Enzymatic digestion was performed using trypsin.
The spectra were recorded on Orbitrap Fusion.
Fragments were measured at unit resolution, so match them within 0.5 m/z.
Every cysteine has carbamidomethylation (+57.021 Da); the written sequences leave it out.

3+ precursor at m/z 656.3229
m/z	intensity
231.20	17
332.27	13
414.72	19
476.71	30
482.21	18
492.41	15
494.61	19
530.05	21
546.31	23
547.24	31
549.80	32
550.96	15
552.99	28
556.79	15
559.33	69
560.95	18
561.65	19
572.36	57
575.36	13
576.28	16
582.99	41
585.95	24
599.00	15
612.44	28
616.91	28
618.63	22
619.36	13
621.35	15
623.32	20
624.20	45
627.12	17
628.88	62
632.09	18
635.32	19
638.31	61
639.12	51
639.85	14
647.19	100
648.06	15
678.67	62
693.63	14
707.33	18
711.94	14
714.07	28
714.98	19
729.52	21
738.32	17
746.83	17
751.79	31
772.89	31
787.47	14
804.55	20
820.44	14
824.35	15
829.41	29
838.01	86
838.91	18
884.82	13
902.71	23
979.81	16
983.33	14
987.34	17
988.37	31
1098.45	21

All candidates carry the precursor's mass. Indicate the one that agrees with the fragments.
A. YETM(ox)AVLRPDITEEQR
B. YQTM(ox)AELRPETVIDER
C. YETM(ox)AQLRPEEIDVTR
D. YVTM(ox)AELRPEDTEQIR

The answer is A.

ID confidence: 0.99
Fragment matches: 494.61: y8^2 | 559.33: y14^3 | 572.36: y9^2 | 628.88: y10^2 | 678.67: y11^2 | 714.07: y12^2 | 787.47: y13^2 | 824.35: b7 | 838.01: y14^2 | 902.71: y15^2 | 987.34: y8